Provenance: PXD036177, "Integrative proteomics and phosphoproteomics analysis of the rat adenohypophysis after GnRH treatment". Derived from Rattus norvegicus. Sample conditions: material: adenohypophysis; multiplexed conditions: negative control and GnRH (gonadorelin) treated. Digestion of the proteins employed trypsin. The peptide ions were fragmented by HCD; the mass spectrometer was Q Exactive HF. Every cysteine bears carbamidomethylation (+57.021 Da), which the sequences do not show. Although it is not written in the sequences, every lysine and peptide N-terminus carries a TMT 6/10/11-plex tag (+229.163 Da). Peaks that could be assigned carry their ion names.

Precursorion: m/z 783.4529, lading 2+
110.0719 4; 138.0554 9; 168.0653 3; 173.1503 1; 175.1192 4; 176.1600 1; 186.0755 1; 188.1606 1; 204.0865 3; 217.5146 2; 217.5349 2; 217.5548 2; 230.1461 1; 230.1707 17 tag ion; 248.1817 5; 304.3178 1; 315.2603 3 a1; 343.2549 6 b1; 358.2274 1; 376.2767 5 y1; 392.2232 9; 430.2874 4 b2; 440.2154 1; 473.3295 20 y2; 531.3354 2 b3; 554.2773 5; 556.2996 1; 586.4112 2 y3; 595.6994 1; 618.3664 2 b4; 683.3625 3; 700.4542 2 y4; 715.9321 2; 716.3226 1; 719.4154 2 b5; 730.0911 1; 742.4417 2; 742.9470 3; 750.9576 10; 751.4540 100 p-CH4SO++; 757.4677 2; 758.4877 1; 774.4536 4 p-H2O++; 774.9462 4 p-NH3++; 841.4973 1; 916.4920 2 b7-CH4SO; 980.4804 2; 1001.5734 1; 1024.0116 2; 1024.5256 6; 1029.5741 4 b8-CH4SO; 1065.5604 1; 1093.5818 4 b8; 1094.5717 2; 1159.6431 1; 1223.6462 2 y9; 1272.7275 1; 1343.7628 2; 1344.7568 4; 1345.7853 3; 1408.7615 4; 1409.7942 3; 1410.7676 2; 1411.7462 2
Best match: LSTSTM(ox)NLPK
Confidence: 99%
Modified residues: oxidation on M6 | Chemical formula: C62[13C]8H122N14[15N]2O21S | Theoretical neutral mass: 1564.8900 Da | Error: +0.8 ppm | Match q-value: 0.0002 | Protein: MAP7 domain-containing protein 2 (Map7d2, D4A4L4) | Location: 203-212 | Species: Rattus norvegicus | Neutral mass: 1564.891 Da | Residues whose order the peaks leave open: none